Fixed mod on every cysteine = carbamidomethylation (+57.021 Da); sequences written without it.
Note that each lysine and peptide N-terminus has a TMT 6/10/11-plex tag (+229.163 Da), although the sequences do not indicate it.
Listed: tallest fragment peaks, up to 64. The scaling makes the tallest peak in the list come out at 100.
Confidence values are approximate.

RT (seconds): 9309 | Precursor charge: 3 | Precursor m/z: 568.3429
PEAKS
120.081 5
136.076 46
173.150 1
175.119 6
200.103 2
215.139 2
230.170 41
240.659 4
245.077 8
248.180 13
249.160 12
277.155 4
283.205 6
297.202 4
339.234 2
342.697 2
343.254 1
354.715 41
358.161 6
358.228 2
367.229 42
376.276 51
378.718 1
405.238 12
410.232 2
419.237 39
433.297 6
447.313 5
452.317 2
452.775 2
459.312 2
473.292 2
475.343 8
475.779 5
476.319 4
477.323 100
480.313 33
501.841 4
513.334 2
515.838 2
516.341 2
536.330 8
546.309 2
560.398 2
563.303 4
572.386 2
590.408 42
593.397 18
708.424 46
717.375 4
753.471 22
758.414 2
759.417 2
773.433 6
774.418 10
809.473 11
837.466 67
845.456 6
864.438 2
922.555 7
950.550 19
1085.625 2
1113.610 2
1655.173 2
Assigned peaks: 376.276 [y1 +K]; 477.323 [y2 +T]; 590.408 [y3 +I]; 753.471 [y4 +Y]; 367.229 [b1 +H]; 480.313 [b2 +L]; 240.659 [b2(2+)]; 593.397 [b3 +L]; 297.202 [b3(2+)]; 708.424 [b4 +D]; 354.715 [b4(2+)]; 837.466 [b5 +E]; 419.237 [b5(2+)]; 950.550 [b6 +L]; 475.779 [b6(2+)]; 1113.610 [b7 +Y]; 459.312 [y2-H2O]; 410.232 [b5-H2O(2+)]; 339.234 [a1]; 452.317 [a2]; 809.473 [a5]; 922.555 [a6]; 1085.625 [a7]; 215.139 [internal-IT]; 245.077 [internal-DE]; 249.160 [internal-LY-CO]; 277.155 [internal-LY]; 358.161 [internal-LDE]; 136.076 [imm(Y)]; 230.170 [intact tag]
Possible sequences: {"HLLDELYITK": 0.99}
Calculated monoisotopic mass: 1702.0071 Da
Precursor error: -0.1 ppm
Bonds covered: 9 of 9
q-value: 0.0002
Source protein: Phospholipase DDHD1 (DDHD1, Q8NEL9)
Location: 578-587
Species: Homo sapiens

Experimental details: The sample was obtained from Homo sapiens. The sample: material: lung tissue; clinical group: never-smoker lung adenocarcinoma without EGFR or ALK alteration; extract: tryptic peptides, high-pH reversed-phase fraction, global proteome; fraction: 9. Proteolysis was carried out with trypsin. Fragmentation by HCD; spectra measured on Q Exactive.